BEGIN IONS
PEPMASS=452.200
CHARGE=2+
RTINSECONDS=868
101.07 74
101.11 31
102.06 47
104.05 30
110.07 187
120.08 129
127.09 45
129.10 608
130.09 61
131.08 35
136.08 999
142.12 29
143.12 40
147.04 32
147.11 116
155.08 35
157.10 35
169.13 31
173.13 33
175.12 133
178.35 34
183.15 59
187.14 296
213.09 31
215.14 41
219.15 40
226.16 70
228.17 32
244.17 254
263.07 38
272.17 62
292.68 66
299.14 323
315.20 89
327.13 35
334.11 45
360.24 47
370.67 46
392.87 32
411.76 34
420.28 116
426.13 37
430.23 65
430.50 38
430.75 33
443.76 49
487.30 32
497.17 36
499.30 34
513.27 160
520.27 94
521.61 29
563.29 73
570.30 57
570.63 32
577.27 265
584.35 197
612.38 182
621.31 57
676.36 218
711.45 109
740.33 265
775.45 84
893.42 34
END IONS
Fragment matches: y1 147.11; y2 244.17; y3 315.20; y4 430.23; y5 577.27; y6 740.33; y6(2+) 370.67; b2 327.13; y1-H2O 129.10; y1-NH3 130.09; y2-H2O 226.16; y5-CH4SO 513.27; a2 299.14; int. M(ox)DA 334.11; int. YM(ox)D 426.13; int. YM(ox)DA 497.17; K immonium 101.11; M immonium 104.05; Y immonium 136.08
Best hit: YYM(ox)DAPK
Confidence: very strong
Competing matches: none close
Calculated monoisotopic mass: 902.3844 Da
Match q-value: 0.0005
Peptide ends: one end was not made by the enzyme

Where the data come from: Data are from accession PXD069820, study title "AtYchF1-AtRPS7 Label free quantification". Taxon: Arabidopsis thaliana. Label-free proteomics of Arabidopsis seedlings overexpressing AtYchF1 or AtRPS7 in their respective knockdown mutant backgrounds. Lines expressing interaction-deficient mutant forms are included to assess the functional significance of the YchF1–RPS7 interaction, with Columbia wild type as a control. Experimental condition: material: whole seedlings; time: 11 days old. Proteolytic enzyme: trypsin. Measured on Orbitrap Fusion Lumos (HCD).